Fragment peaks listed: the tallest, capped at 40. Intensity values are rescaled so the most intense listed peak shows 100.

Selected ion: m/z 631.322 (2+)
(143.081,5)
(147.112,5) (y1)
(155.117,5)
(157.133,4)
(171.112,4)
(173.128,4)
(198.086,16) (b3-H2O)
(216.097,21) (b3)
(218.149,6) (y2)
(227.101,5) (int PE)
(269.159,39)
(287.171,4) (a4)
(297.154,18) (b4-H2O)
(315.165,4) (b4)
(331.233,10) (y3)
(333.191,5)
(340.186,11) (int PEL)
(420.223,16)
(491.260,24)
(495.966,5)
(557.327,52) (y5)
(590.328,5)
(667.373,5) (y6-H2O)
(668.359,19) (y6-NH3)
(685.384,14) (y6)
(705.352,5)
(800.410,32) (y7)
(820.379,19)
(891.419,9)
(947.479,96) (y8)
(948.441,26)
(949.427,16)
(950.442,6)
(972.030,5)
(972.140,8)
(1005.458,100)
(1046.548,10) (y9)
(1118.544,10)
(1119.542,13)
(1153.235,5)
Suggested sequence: GGTVFDQPELAK - 99%
PTMs: none; Molecular formula: C56H88N14O19; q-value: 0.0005; Precursor neutral mass: 1260.629 Da; Order taken from the database: G1-T3, P8-E9

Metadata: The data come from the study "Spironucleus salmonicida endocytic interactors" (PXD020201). The material is from Spironucleus salmonicida. Recorded for this sample: extract: native anti-HA co-immunoprecipitation eluate. Digestion enzyme: trypsin. Source instrument: Orbitrap Fusion Lumos.